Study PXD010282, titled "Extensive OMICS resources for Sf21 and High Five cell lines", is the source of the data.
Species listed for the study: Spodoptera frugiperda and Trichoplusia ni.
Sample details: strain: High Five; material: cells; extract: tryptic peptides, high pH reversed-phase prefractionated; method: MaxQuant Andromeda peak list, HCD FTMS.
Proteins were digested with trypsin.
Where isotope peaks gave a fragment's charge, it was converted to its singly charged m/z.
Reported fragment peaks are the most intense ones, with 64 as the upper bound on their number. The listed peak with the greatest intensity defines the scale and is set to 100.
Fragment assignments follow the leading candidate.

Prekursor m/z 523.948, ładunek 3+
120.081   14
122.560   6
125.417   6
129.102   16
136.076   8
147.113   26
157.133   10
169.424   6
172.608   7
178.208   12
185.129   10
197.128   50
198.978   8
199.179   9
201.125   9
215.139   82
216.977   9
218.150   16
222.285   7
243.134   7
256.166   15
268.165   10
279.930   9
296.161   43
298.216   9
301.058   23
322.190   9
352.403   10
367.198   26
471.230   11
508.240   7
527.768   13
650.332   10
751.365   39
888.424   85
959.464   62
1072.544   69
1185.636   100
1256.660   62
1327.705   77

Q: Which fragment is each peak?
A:
y1 147.113
y2 218.150
y7 751.365
y8 888.424
y9 959.464
y10 1072.544
y11 1185.636
y12 1256.660
y13 1327.705
b2 243.134
y1-H2O 129.102
y2-NH3 201.125
y9-H2O^2 471.230
y10-H2O^2 527.768
b3-H2O 296.161
b4-H2O 367.198
a2 215.139
int(LA-CO) 157.133
int(LA) 185.129
int(LAA) 256.166
int(LAH) 322.190

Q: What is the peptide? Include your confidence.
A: ELAALLAHTETAMAK
Certainty: 0.99

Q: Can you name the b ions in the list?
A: b2.

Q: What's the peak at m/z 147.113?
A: At m/z 147.113 the ion is y1, which denotes the last residue (K), charge 1+.